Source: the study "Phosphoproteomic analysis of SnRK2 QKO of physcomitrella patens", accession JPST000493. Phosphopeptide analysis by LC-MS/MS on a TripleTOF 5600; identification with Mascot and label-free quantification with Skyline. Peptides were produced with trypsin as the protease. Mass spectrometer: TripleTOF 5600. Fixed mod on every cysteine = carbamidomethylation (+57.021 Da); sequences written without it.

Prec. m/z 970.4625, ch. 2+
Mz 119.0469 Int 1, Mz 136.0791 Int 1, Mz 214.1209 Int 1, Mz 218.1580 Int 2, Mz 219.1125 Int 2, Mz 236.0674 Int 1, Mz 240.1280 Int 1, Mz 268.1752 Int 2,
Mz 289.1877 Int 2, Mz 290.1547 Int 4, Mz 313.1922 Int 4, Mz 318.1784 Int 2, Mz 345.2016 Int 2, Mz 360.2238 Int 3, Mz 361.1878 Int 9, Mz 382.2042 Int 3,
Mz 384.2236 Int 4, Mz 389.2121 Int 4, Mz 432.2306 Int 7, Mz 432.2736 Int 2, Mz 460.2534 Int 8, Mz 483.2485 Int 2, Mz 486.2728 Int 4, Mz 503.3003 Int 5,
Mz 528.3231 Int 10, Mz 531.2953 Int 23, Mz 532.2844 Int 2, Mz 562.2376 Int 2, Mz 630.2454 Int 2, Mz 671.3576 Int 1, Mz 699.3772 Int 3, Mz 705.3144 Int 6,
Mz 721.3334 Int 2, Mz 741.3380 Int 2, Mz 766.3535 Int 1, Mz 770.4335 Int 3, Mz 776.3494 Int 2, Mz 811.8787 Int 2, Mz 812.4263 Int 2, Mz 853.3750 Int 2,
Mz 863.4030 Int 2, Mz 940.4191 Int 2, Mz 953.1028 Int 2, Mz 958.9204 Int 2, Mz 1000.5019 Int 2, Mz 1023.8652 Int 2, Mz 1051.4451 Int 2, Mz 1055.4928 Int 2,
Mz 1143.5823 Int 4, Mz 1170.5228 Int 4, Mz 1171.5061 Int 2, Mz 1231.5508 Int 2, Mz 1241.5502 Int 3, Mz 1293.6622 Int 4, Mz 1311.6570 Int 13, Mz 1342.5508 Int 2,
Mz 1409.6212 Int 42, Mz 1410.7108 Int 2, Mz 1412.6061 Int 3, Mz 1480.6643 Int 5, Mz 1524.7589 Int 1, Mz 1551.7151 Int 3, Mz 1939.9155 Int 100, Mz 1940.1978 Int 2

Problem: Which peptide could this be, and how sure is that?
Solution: FAVAAAPAATESSS[Phospho]APAAAAK
ID confidence: 85%
Next best: FAVAAAPAATESS[Phospho]SAPAAAAK 10%

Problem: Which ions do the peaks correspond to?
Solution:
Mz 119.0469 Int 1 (?), Mz 136.0791 Int 1 (?), Mz 214.1209 Int 1 (?), Mz 218.1580 Int 2 (?), Mz 219.1125 Int 2 (b2), Mz 236.0674 Int 1 (?), Mz 240.1280 Int 1 (?), Mz 268.1752 Int 2 (?),
Mz 289.1877 Int 2 (y3), Mz 290.1547 Int 4 (?), Mz 313.1922 Int 4 (?), Mz 318.1784 Int 2 (b3), Mz 345.2016 Int 2 (?), Mz 360.2238 Int 3 (y4), Mz 361.1878 Int 9 (?), Mz 382.2042 Int 3 (?),
Mz 384.2236 Int 4 (?), Mz 389.2121 Int 4 (b4), Mz 432.2306 Int 7 (?), Mz 432.2736 Int 2 (?), Mz 460.2534 Int 8 (b5), Mz 483.2485 Int 2 (?), Mz 486.2728 Int 4 (?), Mz 503.3003 Int 5 (a6),
Mz 528.3231 Int 10 (y6), Mz 531.2953 Int 23 (b6), Mz 532.2844 Int 2 (?), Mz 562.2376 Int 2 (?), Mz 630.2454 Int 2 (?), Mz 671.3576 Int 1 (?), Mz 699.3772 Int 3 (b8), Mz 705.3144 Int 6 (y15(2+)),
Mz 721.3334 Int 2 (?), Mz 741.3380 Int 2 (?), Mz 766.3535 Int 1 (y8), Mz 770.4335 Int 3 (b9), Mz 776.3494 Int 2 (y17(2+)), Mz 811.8787 Int 2 (y18(2+)), Mz 812.4263 Int 2 (y19-H3PO4(2+)), Mz 853.3750 Int 2 (y9),
Mz 863.4030 Int 2 (?), Mz 940.4191 Int 2 (y10), Mz 953.1028 Int 2 (?), Mz 958.9204 Int 2 (?), Mz 1000.5019 Int 2 (b11), Mz 1023.8652 Int 2 (?), Mz 1051.4451 Int 2 (y11-H2O), Mz 1055.4928 Int 2 (?),
Mz 1143.5823 Int 4 (y13-H3PO4), Mz 1170.5228 Int 4 (y12), Mz 1171.5061 Int 2 (?), Mz 1231.5508 Int 2 (?), Mz 1241.5502 Int 3 (y13), Mz 1293.6622 Int 4 (?), Mz 1311.6570 Int 13 (y15-H3PO4), Mz 1342.5508 Int 2 (?),
Mz 1409.6212 Int 42 (y15), Mz 1410.7108 Int 2 (?), Mz 1412.6061 Int 3 (b15), Mz 1480.6643 Int 5 (y16), Mz 1524.7589 Int 1 (y18-H3PO4), Mz 1551.7151 Int 3 (y17), Mz 1939.9155 Int 100 (prec), Mz 1940.1978 Int 2 (?)

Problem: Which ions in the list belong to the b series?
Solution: b2, b3, b4, b5, b6, b8, b9, b11 and b15.

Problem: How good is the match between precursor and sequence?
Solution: Error +0.8 ppm vs. calculated m/z 970.4617.

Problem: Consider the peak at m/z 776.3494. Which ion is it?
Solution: What appears at m/z 776.3494 is y17(2+), namely the last 17 residues (AAPAATESSSAPAAAAK), charge 2+.

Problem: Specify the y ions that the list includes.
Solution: y3, y4, y6, y8, y9, y10, y12, y13, y15, y16, y17 and y18.